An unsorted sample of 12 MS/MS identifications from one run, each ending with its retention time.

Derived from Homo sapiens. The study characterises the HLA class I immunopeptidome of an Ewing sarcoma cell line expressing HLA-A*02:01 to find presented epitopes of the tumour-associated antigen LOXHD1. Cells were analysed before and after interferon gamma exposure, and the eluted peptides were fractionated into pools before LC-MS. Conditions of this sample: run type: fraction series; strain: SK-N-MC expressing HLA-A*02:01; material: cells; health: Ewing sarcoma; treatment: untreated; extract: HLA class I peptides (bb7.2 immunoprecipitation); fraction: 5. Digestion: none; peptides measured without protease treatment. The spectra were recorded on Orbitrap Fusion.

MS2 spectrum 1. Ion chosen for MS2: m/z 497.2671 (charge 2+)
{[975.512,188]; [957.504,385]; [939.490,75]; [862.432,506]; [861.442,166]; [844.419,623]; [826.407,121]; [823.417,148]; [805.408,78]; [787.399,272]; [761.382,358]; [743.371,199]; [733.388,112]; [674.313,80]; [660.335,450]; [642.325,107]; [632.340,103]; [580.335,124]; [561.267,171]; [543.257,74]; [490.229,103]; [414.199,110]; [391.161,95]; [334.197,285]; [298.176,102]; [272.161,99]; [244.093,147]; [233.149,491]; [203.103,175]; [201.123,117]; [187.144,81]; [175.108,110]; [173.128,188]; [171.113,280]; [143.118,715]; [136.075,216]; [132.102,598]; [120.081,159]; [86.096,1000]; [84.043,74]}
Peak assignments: {"132.102": "y1", "233.149": "y2", "334.197": "y3", "580.335": "y5", "823.417": "y8", "171.113": "b2", "414.199": "b5", "561.267": "b6", "660.335": "b7", "761.382": "b8", "862.432": "b9", "805.408": "y8-H2O", "543.257": "b6-H2O", "642.325": "b7-H2O", "743.371": "b8-H2O", "844.419": "b9-H2O", "143.118": "a2", "632.340": "a7", "733.388": "a8", "173.128": "VT-CO internal", "175.108": "TT-CO internal", "201.123": "VT internal", "203.103": "TT internal", "244.093": "GGE internal", "391.161": "GGEF internal", "86.096": "L/I immonium", "120.081": "F immonium"}
Best hit: GLGGEFVTTI, firm, 99%
Retention time: 86.8 min

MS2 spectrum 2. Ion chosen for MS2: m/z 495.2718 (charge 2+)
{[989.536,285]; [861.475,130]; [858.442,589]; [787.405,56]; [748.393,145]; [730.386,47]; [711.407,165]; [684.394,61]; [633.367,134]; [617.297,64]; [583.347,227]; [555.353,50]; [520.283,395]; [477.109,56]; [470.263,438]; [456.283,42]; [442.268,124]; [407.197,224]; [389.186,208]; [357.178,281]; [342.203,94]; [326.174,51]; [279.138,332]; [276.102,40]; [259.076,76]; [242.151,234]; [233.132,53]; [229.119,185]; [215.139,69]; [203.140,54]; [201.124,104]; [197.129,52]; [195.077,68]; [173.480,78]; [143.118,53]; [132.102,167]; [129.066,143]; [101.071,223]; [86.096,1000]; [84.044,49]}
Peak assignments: {"132.102": "y1", "279.138": "y2", "407.197": "y3", "520.283": "y4", "633.367": "y5", "748.393": "y6", "861.475": "y7", "129.066": "b2", "242.151": "b3", "357.178": "b4", "470.263": "b5", "583.347": "b6", "711.407": "b7", "858.442": "b8", "215.139": "y2-CH4SO", "389.186": "y3-H2O", "456.283": "y4-CH4SO", "684.394": "y6-CH4SO", "730.386": "y6-H2O", "101.071": "a2", "442.268": "a5", "555.353": "a6", "989.536": "prec", "201.124": "LD-CO internal", "229.119": "LD internal", "276.102": "QM[Oxidation] internal", "342.203": "LDI internal", "84.044": "Q-NH3 immonium", "86.096": "L/I immonium"}
Best hit: GALDILQM[Oxidation]L, firm, 99%
Retention time: 108.7 min

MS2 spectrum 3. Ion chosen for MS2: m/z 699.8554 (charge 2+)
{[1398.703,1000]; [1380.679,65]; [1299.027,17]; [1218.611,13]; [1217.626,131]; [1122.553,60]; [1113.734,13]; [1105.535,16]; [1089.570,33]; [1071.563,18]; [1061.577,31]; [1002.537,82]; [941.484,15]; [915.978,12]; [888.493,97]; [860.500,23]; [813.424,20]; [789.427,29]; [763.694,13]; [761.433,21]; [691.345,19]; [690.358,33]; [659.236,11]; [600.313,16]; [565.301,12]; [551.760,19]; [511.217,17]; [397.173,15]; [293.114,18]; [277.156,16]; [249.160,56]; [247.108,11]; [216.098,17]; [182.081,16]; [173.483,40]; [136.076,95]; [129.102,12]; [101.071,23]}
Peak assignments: {"182.081": "y1", "397.173": "y3", "511.217": "y4", "1122.553": "y9", "277.156": "b2", "690.358": "b5", "789.427": "b6", "888.493": "b7", "1002.537": "b8", "1089.570": "b9", "1217.626": "b10", "293.114": "y2-NH3", "1105.535": "y9-NH3", "1218.611": "y10-NH3", "1071.563": "b9-H2O", "600.313": "b10-H2O++", "249.160": "a2", "761.433": "a6", "860.500": "a7", "1061.577": "a9", "691.345": "prec-NH3++", "1398.703": "prec", "101.071": "Q immonium", "136.076": "Y immonium"}
Best hit: YLQERVVNSQY, firm, 99%
Retention time: 46.4 min

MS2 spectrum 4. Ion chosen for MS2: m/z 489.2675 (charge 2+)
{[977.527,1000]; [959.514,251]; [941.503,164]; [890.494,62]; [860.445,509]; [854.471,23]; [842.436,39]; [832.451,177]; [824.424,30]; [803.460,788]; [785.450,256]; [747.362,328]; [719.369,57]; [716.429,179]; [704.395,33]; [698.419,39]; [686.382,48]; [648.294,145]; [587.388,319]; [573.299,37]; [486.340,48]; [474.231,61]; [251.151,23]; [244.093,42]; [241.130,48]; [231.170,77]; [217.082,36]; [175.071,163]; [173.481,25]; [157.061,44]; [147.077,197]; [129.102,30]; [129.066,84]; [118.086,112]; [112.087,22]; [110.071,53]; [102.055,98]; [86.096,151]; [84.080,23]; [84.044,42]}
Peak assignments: {"118.086": "y1", "231.170": "y2", "486.340": "y4", "587.388": "y5", "716.429": "y6", "803.460": "y7", "890.494": "y8", "175.071": "b2", "648.294": "b6", "747.362": "b7", "860.445": "b8", "698.419": "y6-H2O", "785.450": "y7-H2O", "157.061": "b2-H2O", "244.093": "b3-H2O", "842.436": "b8-H2O", "147.077": "a2", "719.369": "a7", "832.451": "a8", "977.527": "prec", "217.082": "SE internal", "474.231": "SETR internal", "84.044": "E-H2O immonium", "86.096": "L/I immonium", "102.055": "E immonium", "112.087": "R-NH3 immonium"}
Best hit: SSSETRVLV, firm, 99%
Retention time: 37.2 min

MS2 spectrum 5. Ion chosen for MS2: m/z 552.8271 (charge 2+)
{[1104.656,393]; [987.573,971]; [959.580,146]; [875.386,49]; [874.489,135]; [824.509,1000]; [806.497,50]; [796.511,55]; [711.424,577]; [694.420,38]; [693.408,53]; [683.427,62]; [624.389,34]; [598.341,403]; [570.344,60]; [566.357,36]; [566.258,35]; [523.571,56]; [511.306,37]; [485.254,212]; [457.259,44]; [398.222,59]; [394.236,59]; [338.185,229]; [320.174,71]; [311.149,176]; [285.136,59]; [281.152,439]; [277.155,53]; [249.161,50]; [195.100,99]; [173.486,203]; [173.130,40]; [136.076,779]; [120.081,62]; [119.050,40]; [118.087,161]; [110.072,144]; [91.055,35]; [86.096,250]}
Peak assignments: {"118.087": "y1", "281.152": "y2", "394.236": "y3", "338.185": "b3", "485.254": "b4", "598.341": "b5", "711.424": "b6", "824.509": "b7", "987.573": "b8", "320.174": "b3-H2O", "693.408": "b6-H2O", "806.497": "b7-H2O", "173.130": "a2", "457.259": "a4", "570.344": "a5", "683.427": "a6", "796.511": "a7", "959.580": "a8", "1104.656": "prec", "249.161": "LY-CO internal", "277.155": "LY internal", "285.136": "HF internal", "398.222": "LHF internal", "511.306": "LHFL internal", "86.096": "L/I immonium", "110.072": "H immonium", "120.081": "F immonium", "136.076": "Y immonium"}
Best hit: SLHFLILYV, firm, 99%
Retention time: 106.0 min

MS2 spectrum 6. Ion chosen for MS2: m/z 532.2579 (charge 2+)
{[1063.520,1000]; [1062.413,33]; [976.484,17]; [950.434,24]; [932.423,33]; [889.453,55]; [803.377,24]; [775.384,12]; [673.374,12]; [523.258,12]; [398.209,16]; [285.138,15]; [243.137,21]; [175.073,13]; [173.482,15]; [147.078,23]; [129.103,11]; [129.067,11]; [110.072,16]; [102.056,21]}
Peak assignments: {"398.209": "y3", "673.374": "y5", "889.453": "y7", "976.484": "y8", "175.073": "b2", "803.377": "b7", "932.423": "b8", "243.137": "y2-H2O", "147.078": "a2", "775.384": "a7", "523.258": "prec-H2O++", "1063.520": "prec", "102.056": "E immonium", "110.072": "H immonium"}
Best hit: SSSEKFHEL, firm, 99%
Retention time: 28.7 min

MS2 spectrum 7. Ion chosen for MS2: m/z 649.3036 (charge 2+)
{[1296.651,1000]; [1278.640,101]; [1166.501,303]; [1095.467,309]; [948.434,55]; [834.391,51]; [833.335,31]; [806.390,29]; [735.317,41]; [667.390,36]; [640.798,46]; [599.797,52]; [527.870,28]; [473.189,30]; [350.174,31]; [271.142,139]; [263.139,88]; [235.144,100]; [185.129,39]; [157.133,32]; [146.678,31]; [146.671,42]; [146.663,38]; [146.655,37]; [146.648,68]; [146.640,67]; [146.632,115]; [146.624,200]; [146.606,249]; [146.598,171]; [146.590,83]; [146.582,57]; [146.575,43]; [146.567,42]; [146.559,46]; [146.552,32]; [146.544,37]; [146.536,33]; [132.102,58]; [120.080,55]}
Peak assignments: {"132.102": "y1", "350.174": "y3", "263.139": "b2", "735.317": "b6", "834.391": "b7", "948.434": "b8", "1095.467": "b9", "1166.501": "b10", "185.129": "y2-H2O", "235.144": "a2", "806.390": "a7", "473.189": "IEDD internal"}
Best hit: YVIEDDVNM[Oxidation]AI, firm, 99%
Retention time: 75.5 min

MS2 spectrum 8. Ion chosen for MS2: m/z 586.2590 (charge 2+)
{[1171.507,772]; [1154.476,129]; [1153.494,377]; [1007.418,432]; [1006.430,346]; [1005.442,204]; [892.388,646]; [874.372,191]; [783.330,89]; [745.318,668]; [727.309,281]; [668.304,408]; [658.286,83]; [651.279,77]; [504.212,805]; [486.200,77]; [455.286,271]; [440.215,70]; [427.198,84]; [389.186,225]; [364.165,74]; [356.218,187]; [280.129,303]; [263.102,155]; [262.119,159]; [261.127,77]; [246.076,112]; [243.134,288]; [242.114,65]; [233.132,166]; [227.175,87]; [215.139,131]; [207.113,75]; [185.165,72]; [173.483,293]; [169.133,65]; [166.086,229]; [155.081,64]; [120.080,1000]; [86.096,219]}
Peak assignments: {"166.086": "y1", "280.129": "y2", "427.198": "y3", "668.304": "y6", "783.330": "y7", "261.127": "b2", "389.186": "b3", "504.212": "b4", "658.286": "b6", "745.318": "b7", "892.388": "b8", "1006.430": "b9", "262.119": "y2-H2O", "263.102": "y2-NH3", "651.279": "y6-NH3", "440.215": "b4-CH4SO", "486.200": "b4-H2O", "727.309": "b7-H2O", "874.372": "b8-H2O", "233.132": "a2", "1171.507": "prec", "155.081": "PG internal", "242.114": "PGS internal", "86.096": "L/I immonium", "120.080": "F immonium"}
Best hit: M[Oxidation]LQDPGSFNF, firm, 99%
Retention time: 80.9 min

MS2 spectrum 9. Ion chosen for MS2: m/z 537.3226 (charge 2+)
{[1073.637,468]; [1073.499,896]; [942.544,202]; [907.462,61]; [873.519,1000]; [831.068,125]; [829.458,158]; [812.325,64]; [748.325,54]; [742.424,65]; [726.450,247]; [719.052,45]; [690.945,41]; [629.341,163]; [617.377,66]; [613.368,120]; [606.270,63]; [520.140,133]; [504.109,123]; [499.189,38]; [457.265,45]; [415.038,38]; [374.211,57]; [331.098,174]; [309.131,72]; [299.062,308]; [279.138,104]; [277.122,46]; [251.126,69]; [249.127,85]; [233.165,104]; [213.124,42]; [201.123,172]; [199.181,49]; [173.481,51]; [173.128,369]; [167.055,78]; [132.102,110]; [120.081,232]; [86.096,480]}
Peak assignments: {"132.102": "y1", "457.265": "y4", "613.368": "y5", "726.450": "y6", "873.519": "y7", "201.123": "b2", "617.377": "b5", "829.458": "b7", "942.544": "b8", "173.128": "a2", "1073.637": "prec", "86.096": "L/I immonium", "120.081": "F immonium"}
Best hit: SLFIRPDIL, firm, 99%
Retention time: 88.0 min

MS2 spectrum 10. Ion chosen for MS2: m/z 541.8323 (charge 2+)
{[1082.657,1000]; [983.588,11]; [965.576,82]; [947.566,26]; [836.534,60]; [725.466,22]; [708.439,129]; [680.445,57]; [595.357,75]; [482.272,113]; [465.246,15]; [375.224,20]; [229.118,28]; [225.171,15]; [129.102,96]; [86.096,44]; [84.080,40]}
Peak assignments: {"375.224": "y3", "482.272": "b4", "595.357": "b5", "708.439": "b6", "836.534": "b7", "965.576": "b8", "229.118": "y2-H2O", "465.246": "b4-NH3", "947.566": "b8-H2O", "680.445": "a6", "1082.657": "prec", "84.080": "K-NH3 immonium", "86.096": "L/I immonium"}
Best hit: RLPDLIKEV, firm, 99%
Retention time: 65.2 min

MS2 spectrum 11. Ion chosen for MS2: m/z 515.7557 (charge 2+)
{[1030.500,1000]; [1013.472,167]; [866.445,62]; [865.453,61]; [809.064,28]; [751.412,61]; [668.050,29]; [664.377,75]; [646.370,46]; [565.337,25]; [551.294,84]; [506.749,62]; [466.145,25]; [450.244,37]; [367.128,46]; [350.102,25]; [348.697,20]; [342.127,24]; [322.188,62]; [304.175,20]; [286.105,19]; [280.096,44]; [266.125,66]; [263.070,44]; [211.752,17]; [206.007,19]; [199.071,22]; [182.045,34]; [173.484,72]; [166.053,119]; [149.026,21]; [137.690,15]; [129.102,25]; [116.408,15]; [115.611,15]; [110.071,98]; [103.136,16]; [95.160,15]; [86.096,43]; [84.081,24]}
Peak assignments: {"166.053": "y1", "280.096": "y2", "367.128": "y3", "322.188": "b3", "450.244": "b4", "551.294": "b5", "664.377": "b6", "751.412": "b7", "865.453": "b8", "263.070": "y2-NH3", "350.102": "y3-NH3", "304.175": "b3-H2O", "646.370": "b6-H2O", "506.749": "prec-H2O++", "1030.500": "prec", "86.096": "L/I immonium", "110.071": "H immonium"}
Best hit: ALHQTLSNM[Oxidation], firm, 99%
Retention time: 25.4 min

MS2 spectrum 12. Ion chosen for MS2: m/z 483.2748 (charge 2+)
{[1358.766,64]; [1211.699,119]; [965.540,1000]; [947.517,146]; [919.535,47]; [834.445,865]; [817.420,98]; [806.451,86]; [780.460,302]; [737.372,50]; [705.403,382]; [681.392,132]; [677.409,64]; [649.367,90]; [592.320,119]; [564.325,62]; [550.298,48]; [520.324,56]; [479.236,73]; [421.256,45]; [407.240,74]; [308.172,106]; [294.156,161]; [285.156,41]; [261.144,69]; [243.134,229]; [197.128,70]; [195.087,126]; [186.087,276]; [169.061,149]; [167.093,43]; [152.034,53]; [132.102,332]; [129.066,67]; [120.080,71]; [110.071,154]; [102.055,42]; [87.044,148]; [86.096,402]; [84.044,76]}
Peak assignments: {"132.102": "y1", "261.144": "y2", "681.392": "y6", "780.460": "y7", "186.087": "b2", "285.156": "b3", "479.236": "b5", "592.320": "b6", "705.403": "b7", "834.445": "b8", "243.134": "y2-H2O", "169.061": "b2-NH3", "817.420": "b8-NH3", "564.325": "a6", "677.409": "a7", "806.451": "a8", "965.540": "prec", "167.093": "GH-CO internal", "195.087": "GH internal", "294.156": "VGH internal", "308.172": "GHI internal", "407.240": "VGHI internal", "421.256": "GHIL internal", "84.044": "E-H2O immonium", "86.096": "L/I immonium", "102.055": "E immonium", "110.071": "H immonium"}
Best hit: GQVGHILEL, firm, 99%
Retention time: 66.1 min